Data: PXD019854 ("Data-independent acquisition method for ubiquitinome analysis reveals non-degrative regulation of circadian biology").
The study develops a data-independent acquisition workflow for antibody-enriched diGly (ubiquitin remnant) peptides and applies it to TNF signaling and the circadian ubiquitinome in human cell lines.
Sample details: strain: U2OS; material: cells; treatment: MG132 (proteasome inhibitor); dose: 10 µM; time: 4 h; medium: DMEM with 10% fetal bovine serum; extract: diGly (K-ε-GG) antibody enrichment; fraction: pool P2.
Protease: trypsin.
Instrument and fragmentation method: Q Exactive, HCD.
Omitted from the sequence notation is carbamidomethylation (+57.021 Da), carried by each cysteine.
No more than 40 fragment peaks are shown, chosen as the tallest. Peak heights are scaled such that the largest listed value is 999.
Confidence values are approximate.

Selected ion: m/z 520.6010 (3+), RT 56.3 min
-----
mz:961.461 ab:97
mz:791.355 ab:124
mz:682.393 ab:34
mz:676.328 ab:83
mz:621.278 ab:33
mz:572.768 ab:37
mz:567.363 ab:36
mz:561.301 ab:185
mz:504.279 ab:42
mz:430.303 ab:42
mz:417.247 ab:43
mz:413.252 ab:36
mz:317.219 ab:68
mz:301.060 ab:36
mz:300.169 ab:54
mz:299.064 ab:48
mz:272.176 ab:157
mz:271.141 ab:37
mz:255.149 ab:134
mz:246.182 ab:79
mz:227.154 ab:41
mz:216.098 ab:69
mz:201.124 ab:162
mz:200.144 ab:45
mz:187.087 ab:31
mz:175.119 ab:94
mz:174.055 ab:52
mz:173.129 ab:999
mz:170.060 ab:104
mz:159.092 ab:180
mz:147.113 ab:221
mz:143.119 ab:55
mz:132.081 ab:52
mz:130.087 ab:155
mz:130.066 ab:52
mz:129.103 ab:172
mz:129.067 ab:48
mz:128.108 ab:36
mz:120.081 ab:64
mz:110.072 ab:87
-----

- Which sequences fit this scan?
  - WLGK[GG]GIDDGSLER	high, 99%

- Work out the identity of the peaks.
  159.092 -> Imm-W, 175.119 -> y1+, 272.176 -> a2+, 300.169 -> b2+, 413.252 -> int LGK[GG], 417.247 -> y3+, 504.279 -> y4+, 561.301 -> y5+, 676.328 -> y6+, 791.355 -> y7+, 961.461 -> y9+

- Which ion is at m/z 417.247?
  The peak at m/z 417.247 belongs to y3+, i.e. the last 3 residues (LER), charge 1+.

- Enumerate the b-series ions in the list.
  b2.

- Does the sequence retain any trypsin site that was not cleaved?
  None present.